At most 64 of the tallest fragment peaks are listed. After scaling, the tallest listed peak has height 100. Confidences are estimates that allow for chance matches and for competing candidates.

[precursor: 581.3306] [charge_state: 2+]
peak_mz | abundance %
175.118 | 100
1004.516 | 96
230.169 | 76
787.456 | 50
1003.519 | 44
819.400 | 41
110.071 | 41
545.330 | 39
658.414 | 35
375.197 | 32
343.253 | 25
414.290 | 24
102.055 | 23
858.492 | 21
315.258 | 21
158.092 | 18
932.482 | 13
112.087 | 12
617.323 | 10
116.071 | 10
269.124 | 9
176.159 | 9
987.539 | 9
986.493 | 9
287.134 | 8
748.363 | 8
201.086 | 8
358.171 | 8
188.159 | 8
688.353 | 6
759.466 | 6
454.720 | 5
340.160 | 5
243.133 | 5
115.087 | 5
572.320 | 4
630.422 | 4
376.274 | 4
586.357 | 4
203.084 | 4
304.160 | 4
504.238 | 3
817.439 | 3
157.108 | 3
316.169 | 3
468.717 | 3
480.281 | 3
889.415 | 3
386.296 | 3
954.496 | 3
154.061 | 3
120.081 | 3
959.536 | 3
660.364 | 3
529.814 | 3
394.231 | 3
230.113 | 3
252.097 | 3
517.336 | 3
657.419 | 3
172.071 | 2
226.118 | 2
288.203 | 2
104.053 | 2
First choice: [TMT6plex]-LAMELAER
P(correct): 70%
Other candidates: n/a
Peak labels:
102.06  Imm-E
104.05  Imm-M
112.09  Imm-R-NH3
157.11  y1-H2O
158.09  y1-NH3
175.12  y1
201.09  AE internal
203.08  AM internal
230.17  whole tag
243.13  EL internal
287.13  y2-NH3
304.16  y2
315.26  a1
343.25  b1
358.17  y3-NH3
375.20  y3
386.30  a2
414.29  b2
517.34  a3
545.33  b3
572.32  prec-H2O 2+
617.32  y5
748.36  y6
759.47  a5
787.46  b5
819.40  y7
858.49  b6
959.54  a7
987.54  b7

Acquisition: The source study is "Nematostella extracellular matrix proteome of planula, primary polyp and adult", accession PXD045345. Material from Nematostella vectensis was analysed. Recorded for this sample: material: decellularized mesoglea (extracellular matrix). Digestion was done with trypsin. Note that the instrument was Q Exactive.